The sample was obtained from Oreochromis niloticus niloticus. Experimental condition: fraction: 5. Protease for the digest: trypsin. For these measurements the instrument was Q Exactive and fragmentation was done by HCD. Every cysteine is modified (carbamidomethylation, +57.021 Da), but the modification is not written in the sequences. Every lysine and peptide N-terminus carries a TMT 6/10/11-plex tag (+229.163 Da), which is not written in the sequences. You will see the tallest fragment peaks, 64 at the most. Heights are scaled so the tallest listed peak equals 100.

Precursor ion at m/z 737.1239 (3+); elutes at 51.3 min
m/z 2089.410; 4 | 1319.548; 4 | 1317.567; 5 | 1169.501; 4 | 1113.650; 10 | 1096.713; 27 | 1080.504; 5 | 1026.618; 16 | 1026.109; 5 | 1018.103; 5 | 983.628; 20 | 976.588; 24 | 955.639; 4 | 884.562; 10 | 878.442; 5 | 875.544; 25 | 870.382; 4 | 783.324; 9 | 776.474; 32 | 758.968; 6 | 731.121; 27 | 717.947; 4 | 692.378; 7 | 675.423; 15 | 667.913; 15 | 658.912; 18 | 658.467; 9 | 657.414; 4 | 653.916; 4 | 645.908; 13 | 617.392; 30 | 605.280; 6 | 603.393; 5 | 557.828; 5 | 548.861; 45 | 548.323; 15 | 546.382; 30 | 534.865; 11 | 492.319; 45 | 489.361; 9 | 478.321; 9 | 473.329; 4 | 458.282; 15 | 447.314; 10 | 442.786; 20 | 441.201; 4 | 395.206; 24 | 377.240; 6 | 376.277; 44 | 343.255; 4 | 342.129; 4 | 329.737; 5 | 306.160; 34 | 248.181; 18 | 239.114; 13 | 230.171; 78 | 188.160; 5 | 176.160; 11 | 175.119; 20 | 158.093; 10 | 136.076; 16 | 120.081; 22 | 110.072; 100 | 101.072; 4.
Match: KAPEVIHTVTEGLK, probability 99%
Modified residues: only the fixed ones; Chemical formula: C92[13C]12H176N21[15N]3O27; Theoretical neutral mass: 2208.3450 Da; Share of listed intensity explained: 67%
Identified fragments: 110.072 imm. H, 230.171 intact tag, 548.861 b6++, 492.319 b5++, 376.277 y1, 776.474 y5, 546.382 y3, 617.392 b7++, 731.121 prec-H2O+++, 1096.713 b6, 875.544 y6, 976.588 y7, 442.786 b4++, 983.628 b5, 658.912 b8-H2O++, 675.423 y4, 548.323 y8-H2O++, 667.913 b8++, 239.114 internal HT, 1113.650 y8, 884.562 b4, 489.361 y2, 658.467 b2, 758.968 b10-H2O++, 329.737 b2++, 657.414 y4-H2O, 955.639 a5